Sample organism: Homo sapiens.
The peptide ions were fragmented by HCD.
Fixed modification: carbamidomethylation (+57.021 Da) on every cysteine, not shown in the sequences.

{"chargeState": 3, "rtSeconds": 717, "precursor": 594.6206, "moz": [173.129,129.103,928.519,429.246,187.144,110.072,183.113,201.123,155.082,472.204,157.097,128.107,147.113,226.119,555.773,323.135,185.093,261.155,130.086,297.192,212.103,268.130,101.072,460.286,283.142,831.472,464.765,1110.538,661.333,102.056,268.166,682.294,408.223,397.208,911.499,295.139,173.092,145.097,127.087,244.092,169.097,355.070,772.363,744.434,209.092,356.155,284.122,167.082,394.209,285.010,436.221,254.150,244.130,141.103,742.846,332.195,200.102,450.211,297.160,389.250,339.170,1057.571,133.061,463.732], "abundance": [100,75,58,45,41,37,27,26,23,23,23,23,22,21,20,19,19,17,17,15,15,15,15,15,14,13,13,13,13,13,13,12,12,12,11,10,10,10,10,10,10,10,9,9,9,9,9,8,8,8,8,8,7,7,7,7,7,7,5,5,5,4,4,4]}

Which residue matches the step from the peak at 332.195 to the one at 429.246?
For a gap of 97.051, the match is proline (P), with residue mass 97.053.

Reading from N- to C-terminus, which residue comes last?
Lysine [K].

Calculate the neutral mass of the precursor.
From (m/z − 1.00728) × 3 we get 1780.840 Da.

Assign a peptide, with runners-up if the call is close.
1. SLPSTADPSHQTMPANK 99%

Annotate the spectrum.
147.113 y1 | 261.155 y2 | 332.195 y3 | 429.246 y4 | 661.333 y6 | 463.732 y8++ | 1110.538 y10 | 555.773 y10++ | 742.846 y14++ | 201.123 b2 | 129.103 y1-H2O | 130.086 y1-NH3 | 244.130 y2-NH3 | 772.363 y7-NH3 | 183.113 b2-H2O | 173.129 a2 | 283.142 PAN internal | 284.122 ADP internal | 450.211 PSHQ internal | 472.204 PSTAD internal | 682.294 PSHQTM internal | 101.072 immonium Q | 110.072 immonium H